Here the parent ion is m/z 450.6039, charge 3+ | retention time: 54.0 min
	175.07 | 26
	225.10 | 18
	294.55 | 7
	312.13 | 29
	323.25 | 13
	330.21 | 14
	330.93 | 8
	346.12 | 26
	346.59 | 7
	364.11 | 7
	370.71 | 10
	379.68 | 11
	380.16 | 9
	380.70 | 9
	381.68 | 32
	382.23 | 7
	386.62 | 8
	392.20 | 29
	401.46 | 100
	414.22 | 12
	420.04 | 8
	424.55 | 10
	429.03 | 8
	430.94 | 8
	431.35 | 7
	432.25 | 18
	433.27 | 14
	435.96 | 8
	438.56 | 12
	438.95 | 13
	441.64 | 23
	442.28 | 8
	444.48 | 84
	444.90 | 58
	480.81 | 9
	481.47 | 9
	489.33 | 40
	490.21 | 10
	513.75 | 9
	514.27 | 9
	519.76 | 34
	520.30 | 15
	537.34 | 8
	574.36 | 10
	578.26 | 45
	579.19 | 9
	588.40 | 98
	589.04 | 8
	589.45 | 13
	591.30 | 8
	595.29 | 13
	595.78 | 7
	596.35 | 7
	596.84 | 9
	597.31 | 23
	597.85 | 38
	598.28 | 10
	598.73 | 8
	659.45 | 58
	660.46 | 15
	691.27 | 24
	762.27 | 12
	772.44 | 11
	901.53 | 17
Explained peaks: 175.07 is y1, 312.13 is y2, 578.26 is y4, 691.27 is y5, 346.12 is y5 2+, 762.27 is y6, 381.68 is y6 2+, 489.33 is b2, 659.45 is b4, 330.21 is b4 2+, 772.44 is b5, 901.53 is b6, 519.76 is b7 2+, 442.28 is b6-H2O 2+, 225.10 is y3 2+ or y5-H2O 3+, 588.40 is b3 or b8 2+, 444.48 is prec-H2O 3+, 490.21 is b2 isotope, 579.19 is y4 isotope, 660.46 is b4 isotope
Putative IDs:
1) [+304.2071]-LAVALEHHR (confidence 0.99)
Modified residues: a TMTpro tag on the N-terminus
Elemental formula: C54[13C]7H101N17[15N]2O15
Calculated mass: 1348.7900 Da
Error: -0.1 ppm
Bond coverage: 7 of 8
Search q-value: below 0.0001
Precursor neutral mass: 1348.790 Da
Order not fixed by the main ion series: L1-A2

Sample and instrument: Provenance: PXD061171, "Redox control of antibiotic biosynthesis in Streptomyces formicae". This sample is of Streptomyces formicae origin. Recorded for this sample: material: whole-cell biomass; medium: SFM agar; time: 5 days growth. For digestion, trypsin was used. Measured on Orbitrap Eclipse (CID). Low-resolution MS/MS; allow 0.5 m/z on fragment masses.